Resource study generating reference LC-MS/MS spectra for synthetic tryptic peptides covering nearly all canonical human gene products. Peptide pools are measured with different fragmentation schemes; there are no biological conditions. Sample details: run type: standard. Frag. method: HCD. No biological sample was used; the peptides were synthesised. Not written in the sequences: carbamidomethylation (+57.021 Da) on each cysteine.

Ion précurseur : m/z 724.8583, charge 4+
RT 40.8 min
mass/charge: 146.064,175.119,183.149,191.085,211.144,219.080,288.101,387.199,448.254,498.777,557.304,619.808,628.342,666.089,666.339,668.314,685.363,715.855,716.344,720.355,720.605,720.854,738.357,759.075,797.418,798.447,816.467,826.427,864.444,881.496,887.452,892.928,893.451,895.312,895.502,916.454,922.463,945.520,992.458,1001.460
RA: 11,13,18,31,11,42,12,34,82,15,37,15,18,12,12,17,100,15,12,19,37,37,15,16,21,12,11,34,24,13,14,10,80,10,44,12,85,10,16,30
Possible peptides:
- MSSNSDTGDLQESLKHGLTPIGAGLPDR: secure
Modifications: none; Formula: C120H198N36O45S; Precursor mass error: +0.3 ppm; Intensity explained: 84%; Neutral mass: 2895.404 Da
Identified fragments:
y1+	175.119
y3+	387.199
y5+	557.304
y6+	628.342
y7+	685.363
y8+	798.447
y9+	895.502
y9++	448.254
y10++	498.777
y16++	816.467
y22+++	759.075
y23+++	797.418
y24+++	826.427
y25+++	864.444
y26+++	893.451
y27+++	922.463
b2+	219.080
b9+	895.312
b19++	1001.460
b3-H2O+	288.101
b19-H2O++	992.458
a2+	191.085
precursor-H2O++++	720.355
precursor-NH3++++	720.605
int. PI-CO	183.149
int. PI	211.144
precursor-NH3++++ isotope	720.854